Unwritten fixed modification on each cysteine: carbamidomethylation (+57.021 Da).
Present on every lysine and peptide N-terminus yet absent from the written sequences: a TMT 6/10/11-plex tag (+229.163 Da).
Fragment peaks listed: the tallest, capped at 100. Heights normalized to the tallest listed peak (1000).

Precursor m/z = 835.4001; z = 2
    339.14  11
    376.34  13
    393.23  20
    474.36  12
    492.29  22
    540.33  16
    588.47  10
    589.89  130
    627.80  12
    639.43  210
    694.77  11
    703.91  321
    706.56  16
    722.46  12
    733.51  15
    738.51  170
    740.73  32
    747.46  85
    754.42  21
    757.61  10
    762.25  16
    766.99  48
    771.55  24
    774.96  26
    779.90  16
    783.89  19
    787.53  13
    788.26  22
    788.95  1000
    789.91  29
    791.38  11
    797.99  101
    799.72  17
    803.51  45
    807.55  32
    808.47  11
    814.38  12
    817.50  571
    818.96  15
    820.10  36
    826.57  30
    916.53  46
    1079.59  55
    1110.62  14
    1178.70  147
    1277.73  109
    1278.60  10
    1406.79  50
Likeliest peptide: WGDAGAEYVVESTG, probability 0.90
Mods: only the fixed ones; Molecular formula: C71[13C]4H109N16[15N]O26; Explained intensity: 14%; Backbone bonds with an ion: 5 of 13; Protein: Glyceraldehyde-3-phosphate dehydrogenase (GAPDH, P04406)
Ions assigned: 393.23 [y4+], 492.29 [y5+], 754.42 [y7+], 826.57 [prec-H2O++], 916.53 [b7+], 1079.59 [b8+], 1178.70 [b9+], 1277.73 [b10+], 1278.60 [b10+ isotope], 1406.79 [b11+]

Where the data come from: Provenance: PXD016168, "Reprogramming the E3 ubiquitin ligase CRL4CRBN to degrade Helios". The biological source of the sample is Homo sapiens. Conditions of this sample: run type: fraction series; strain: Jurkat; material: cells; health: T-cell acute lymphoblastic leukemia cell line; time: 4 hours; tmt channels: vehicle (DMSO) x3, ALV1 1 µM, ALV2 1 µM; fraction: 20. Digest: trypsin. Fragment spectra were generated by CID and measured on Orbitrap Fusion Lumos. Fragments were measured at unit resolution, so match them within 0.5 m/z.